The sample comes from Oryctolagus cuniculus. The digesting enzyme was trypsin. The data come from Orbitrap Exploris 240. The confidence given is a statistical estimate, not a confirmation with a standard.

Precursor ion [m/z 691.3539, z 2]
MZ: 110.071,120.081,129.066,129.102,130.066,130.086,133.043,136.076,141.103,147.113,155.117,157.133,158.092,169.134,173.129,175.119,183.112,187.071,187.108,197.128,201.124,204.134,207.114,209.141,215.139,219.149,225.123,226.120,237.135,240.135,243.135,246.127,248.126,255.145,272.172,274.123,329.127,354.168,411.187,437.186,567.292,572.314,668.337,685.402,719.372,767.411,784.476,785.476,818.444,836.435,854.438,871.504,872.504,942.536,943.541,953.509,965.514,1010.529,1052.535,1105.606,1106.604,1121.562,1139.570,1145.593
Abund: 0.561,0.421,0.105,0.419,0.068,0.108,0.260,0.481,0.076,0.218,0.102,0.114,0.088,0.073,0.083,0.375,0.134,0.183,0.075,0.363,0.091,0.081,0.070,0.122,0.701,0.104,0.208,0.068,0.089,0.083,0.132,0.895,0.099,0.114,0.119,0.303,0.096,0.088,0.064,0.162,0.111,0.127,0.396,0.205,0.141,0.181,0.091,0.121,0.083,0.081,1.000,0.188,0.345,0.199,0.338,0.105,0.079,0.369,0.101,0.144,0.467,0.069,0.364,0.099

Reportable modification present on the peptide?
No, none.

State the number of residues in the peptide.
Length: 13 residues.

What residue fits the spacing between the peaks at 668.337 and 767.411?
The gap amounts to 99.074; the matching residue is valine (V) at residue mass 99.068.

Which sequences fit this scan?
  EIEGVSVTSFSAR | very strong, 99%

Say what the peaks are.
y(1) 175.119, y(5) 567.292, y(6) 668.337, y(7) 767.411, y(8) 854.438, y(9) 953.509, y(10) 1010.529, y(11) 1139.570, b(2) 243.135, y(1)-NH3 158.092, y(8)-H2O 836.435, y(11)-H2O 1121.562, b(2)-H2O 225.123, b(3)-H2O 354.168, b(4)-H2O 411.187, a(2) 215.139, F immonium 120.081
Apparently also in the isolation window: C(+57.02)LYASVLTAQPR (2+, m/z 689.86): y(2) 272.172, b(2) 274.123, b(3) 437.186, y(5) 572.314, y(6) 685.402, y(8) 871.504, y(9) 942.536, y(10) 1105.606